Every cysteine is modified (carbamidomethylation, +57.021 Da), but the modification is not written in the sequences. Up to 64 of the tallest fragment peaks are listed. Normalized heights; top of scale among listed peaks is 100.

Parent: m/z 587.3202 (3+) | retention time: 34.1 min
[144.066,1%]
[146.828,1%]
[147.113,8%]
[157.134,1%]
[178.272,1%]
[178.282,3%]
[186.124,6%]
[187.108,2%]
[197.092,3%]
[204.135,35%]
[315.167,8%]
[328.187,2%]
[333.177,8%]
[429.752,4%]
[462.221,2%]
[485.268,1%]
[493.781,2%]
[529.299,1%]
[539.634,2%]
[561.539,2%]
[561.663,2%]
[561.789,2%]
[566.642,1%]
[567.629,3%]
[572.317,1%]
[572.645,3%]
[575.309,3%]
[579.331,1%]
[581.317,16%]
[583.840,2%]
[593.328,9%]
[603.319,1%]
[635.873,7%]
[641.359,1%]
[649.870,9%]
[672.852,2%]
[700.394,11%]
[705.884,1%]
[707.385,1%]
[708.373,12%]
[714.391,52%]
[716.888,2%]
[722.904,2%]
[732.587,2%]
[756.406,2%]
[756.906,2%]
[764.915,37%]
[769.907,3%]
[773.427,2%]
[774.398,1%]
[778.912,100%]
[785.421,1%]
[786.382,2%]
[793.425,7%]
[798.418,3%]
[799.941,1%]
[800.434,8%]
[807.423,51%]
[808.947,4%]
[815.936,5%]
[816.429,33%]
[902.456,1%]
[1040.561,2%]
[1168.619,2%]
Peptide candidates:
* [+42.0106]-TALARFRQAQLEEGK, probability 99%
Theoretical neutral mass: 1758.9377 Da
Backbone bonds with an ion: 12 of 14
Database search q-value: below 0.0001
Observed mass: 1758.939 Da
Order taken from the database: A4-R5, F6-R7
Annotation: 778.91 [b13++] | 714.39 [b12++] | 807.42 [b14++] | 764.92 [y13-NH3++] | 204.14 [y2] | 581.32 [precursor-H2O+++] | 708.37 [y12-NH3++] | 593.33 [b10++] | 649.87 [b11++] | 800.43 [y14-NH3++] | 333.18 [y3] | 147.11 [y1] | 315.17 [y3-H2O] | 186.12 [y2-H2O] | 429.75 [b7++] | 808.95 [y14++] | 575.31 [y5] | 798.42 [b14-H2O++] | 197.09 [b2-H2O] | 769.91 [b13-H2O++] | 187.11 [a2] | 1168.62 [b10-NH3] | 539.63 [y14+++] | 773.43 [y13++] | 672.85 [y11-NH3++] | 716.89 [y12++] | 493.78 [b8++] | 462.22 [y4] | 328.19 [b3] | 1040.56 [b9-NH3] | 774.40 [y7] | 529.30 [b9++] | 902.46 [y8] | 705.88 [b12-NH3++] | 144.07 [b1] | 603.32 [y10++] | 799.94 [y14-H2O++] | 485.27 [b8-NH3++] | 641.36 [b11-NH3++]

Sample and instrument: The study covers Homo sapiens and Mus musculus. The sample: genotype: JMJD5 catalytically dead mutant. The protease used was trypsin. Instrument used: Orbitrap Fusion Lumos. Fragmentation used: HCD.